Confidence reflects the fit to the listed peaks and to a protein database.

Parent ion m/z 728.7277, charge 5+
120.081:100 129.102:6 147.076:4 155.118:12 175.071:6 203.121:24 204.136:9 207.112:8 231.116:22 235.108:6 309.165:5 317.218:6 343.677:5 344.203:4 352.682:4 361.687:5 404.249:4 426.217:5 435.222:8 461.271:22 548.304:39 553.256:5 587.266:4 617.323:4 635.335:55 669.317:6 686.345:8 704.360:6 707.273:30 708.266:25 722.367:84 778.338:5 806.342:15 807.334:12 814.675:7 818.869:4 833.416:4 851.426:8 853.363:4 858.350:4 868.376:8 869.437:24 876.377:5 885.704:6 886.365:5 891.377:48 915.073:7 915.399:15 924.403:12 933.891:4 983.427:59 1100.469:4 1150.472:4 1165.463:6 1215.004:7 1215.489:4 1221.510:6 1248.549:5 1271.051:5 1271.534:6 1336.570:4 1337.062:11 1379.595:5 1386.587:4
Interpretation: VMIEEEMKEEMKEDVDPHNGADDVFSSSGSLGK, probability 0.99
Modified residues: none; Chemical formula: C151H239N39O59S3; Matched intensity: 73%; Precursor neutral mass: 3638.602 Da; Stretches of unproven order: V1-M2, E4-E10, K12-E13, V15-D16, P17-D23, G32-K33
Fragment matches: imm F at 120.081, y1-H2O at 129.102, int(SS-CO) at 147.076, int(SS) at 175.071, a2 at 203.121, y2 at 204.136, int(FS-CO) at 207.112, b2 at 231.116, int(FS) at 235.108, y7-H2O++ at 309.165, y3 at 317.218, b3 at 344.203, y8-H2O++ at 352.682, y8++ at 361.687, y4 at 404.249, y9-H2O++ at 426.217, y9++ at 435.222, y5 at 461.271, y6 at 548.304, y7-H2O at 617.323, y7 at 635.335, y8-H2O at 704.360, y8 at 722.367, b13++ at 818.869, y9-H2O at 851.426, y9 at 869.437, b14++ at 876.377, b23+++ at 891.377, b24+++ at 924.403, b16++ at 983.427, b10 at 1248.549, b23++ at 1336.570, b23++ M+1 at 1337.062, b11 at 1379.595

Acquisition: Taxon: Homo sapiens. The digestion used trypsin. Fragmentation | HCD.